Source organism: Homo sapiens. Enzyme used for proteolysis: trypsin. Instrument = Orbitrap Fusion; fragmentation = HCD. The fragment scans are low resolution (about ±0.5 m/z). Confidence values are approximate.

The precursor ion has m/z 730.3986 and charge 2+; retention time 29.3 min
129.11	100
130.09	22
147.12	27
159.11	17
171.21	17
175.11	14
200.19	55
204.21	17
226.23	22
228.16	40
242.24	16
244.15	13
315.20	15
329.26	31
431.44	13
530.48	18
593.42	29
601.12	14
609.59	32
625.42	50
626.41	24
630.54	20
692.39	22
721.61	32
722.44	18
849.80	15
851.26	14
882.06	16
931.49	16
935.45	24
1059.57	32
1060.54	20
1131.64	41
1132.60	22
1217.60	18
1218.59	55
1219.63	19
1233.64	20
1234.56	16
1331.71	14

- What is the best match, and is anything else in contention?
  1. KLSPVGWVSSSQGK (very strong, 99%)

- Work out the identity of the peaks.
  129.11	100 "y1-H2O"
130.09	22 "?"
147.12	27 "y1"
159.11	17 "W immonium"
171.21	17 "?"
175.11	14 "?"
200.19	55 "?"
204.21	17 "y2"
226.23	22 "?"
228.16	40 "?"
242.24	16 "b2"
244.15	13 "?"
315.20	15 "y3-NH3"
329.26	31 "b3"
431.44	13 "?"
530.48	18 "?"
593.42	29 "y6"
601.12	14 "?"
609.59	32 "y12^2"
625.42	50 "?"
626.41	24 "?"
630.54	20 "?"
692.39	22 "y7"
721.61	32 "precursor-H2O^2"
722.44	18 "?"
849.80	15 "?"
851.26	14 "?"
882.06	16 "?"
931.49	16 "?"
935.45	24 "y9"
1059.57	32 "?"
1060.54	20 "?"
1131.64	41 "y11"
1132.60	22 "y11 isotope"
1217.60	18 "?"
1218.59	55 "y12"
1219.63	19 "y12 isotope"
1233.64	20 "?"
1234.56	16 "?"
1331.71	14 "y13"